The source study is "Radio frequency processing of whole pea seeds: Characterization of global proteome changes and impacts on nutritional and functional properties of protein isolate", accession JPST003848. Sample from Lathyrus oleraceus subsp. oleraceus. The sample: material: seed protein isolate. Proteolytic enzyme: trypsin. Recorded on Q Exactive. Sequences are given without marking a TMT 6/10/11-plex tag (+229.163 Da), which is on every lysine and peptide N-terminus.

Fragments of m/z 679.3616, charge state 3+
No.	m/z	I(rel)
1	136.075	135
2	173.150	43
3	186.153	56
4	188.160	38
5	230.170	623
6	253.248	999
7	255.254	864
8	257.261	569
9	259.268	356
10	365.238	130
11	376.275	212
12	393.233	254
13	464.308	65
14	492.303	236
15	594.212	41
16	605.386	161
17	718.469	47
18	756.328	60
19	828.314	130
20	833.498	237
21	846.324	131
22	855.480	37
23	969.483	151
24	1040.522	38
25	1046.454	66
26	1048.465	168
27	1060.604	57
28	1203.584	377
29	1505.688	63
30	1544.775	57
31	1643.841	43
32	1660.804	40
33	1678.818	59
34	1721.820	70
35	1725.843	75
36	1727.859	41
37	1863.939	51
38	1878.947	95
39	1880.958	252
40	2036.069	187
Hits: not identified